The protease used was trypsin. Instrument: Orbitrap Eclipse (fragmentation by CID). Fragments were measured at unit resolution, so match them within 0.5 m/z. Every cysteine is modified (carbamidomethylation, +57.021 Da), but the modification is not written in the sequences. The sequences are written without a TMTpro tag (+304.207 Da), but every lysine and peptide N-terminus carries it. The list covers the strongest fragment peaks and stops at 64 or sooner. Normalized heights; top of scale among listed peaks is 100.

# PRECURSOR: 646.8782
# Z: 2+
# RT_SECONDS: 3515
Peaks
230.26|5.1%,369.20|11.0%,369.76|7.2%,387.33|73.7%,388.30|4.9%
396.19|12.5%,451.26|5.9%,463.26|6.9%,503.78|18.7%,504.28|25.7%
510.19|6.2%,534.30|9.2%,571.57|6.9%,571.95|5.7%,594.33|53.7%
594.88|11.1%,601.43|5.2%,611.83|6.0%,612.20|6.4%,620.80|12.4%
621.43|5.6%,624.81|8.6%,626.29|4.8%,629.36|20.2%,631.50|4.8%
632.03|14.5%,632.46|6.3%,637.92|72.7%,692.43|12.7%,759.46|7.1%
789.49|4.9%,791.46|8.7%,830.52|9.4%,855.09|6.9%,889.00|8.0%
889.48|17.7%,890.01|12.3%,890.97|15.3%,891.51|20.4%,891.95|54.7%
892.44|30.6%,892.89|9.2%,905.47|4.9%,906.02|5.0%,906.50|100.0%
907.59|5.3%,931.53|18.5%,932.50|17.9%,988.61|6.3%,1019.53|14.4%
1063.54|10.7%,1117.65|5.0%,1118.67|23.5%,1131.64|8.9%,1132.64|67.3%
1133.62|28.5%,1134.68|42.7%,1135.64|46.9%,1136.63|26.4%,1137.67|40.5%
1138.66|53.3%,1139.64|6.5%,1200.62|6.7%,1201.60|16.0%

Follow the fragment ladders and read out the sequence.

The uncharged mass of the precursor at m/z 646.8782 (2+) is 1291.742 Da.

From a start of water plus a proton (19.018), the y ions read from the C-terminal end:
y ion 387.33: +368.31 = an open gap
y ion 601.43: +214.10 = a gap consistent with D + V, or L/I + T
y ion 759.46: +158.03 = a gap consistent with A + S, or G + T
y ion 830.52: +71.06 = A
y ion 931.53: +101.01 = T
Mass difference, last y ion to MH+: 361.22 = G with the terminal +304.21

From a start of one proton (1.007), the b ions read from the N-terminal end:
b2 463.26: +462.25 = a gap consistent with A + S, or G + T, after taking off the terminal +304.21
b3 534.30: +71.04 = A
b4 621.43: +87.13 = S
b5 692.43: +71.00 = A
b6 791.46: +99.03 = V
b7 906.50: +115.04 = D
b8 1019.53: +113.03 = L/I
b9 1118.67: +99.14 = V
From the final b ion to the full peptide (MH+, water subtracted): 156.07 = R

Result: GTASAVDLVR, 1291.742 Da (calculated). These steps cannot tell L from I.

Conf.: firm
Peak identities:
369.20: y(3)-H2O
387.33: y(3)
388.30: y(3) M+1
463.26: b(2)
534.30: b(3)
601.43: y(5)
621.43: b(4)
637.92: precursor-H2O(2+)
692.43: b(5)
759.46: y(7)
791.46: b(6)
830.52: y(8)
906.50: b(7)
907.59: b(7) M+1
931.53: y(9)
1019.53: b(8)
1118.67: b(9)